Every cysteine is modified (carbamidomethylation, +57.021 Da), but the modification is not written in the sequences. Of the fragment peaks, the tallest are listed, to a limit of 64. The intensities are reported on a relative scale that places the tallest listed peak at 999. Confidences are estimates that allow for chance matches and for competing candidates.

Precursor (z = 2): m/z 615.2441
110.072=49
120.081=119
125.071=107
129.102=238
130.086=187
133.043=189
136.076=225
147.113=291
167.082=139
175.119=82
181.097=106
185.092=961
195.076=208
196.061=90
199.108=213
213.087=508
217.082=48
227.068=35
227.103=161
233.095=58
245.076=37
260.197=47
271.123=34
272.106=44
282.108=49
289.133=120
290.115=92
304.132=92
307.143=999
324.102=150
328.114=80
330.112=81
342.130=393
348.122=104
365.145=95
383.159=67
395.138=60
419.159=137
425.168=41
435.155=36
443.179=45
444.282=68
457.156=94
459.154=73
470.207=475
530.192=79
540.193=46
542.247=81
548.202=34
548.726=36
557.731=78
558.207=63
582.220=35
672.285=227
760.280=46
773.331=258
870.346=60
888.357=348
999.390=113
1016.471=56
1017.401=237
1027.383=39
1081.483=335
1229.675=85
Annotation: y1-H2O 129.102, y1-NH3 130.086, immonium C(cam) 133.043, immonium Y 136.076, y1 147.113, a2 185.092, b2-H2O 195.076, internal-PE-CO 199.108, b2 213.087, internal-DT 217.082, internal-ED-H2O 227.068, internal-PE 227.103, internal-TM 233.095, internal-ED 245.076, y2-H2O 289.133, y2-NH3 290.115, internal-TMA 304.132, y2 307.143, internal-YC 324.102, internal-DTM-H2O 330.112, b3 342.130, internal-DTM 348.122, internal-AYC 395.138, internal-DTMA 419.159, internal-PEDT 443.179, b4 457.156, y3 470.207, b5-H2O 540.193, y9-H2O^2+ 548.726, y9^2+ 557.731, b5 558.207, y5 672.285, b7 760.280, y6 773.331, y7-H2O 870.346, y7 888.357, y8-H2O 999.390, y8 1017.401
Likeliest peptide: DPEDTMAYCK
Estimated confidence: high, 99%
PTMs: only the fixed ones | Formula: C50H76N12O20S2 | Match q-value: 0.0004

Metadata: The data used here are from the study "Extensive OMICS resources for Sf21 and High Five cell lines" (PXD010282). Species in the dataset: Spodoptera frugiperda and Trichoplusia ni. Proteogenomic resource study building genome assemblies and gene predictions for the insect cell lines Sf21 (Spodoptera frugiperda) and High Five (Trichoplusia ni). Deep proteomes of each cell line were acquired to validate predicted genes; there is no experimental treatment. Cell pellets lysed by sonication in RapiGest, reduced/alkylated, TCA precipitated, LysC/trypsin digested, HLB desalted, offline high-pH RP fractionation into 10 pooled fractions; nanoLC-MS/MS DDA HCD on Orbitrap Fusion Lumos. Sample details: strain: Sf21; material: cells; extract: tryptic peptides, high pH reversed-phase prefractionated; method: MaxQuant Andromeda peak list, HCD FTMS. Protease: trypsin. Processing: isotope clusters collapsed and converted to charge 1; other peaks left as measured.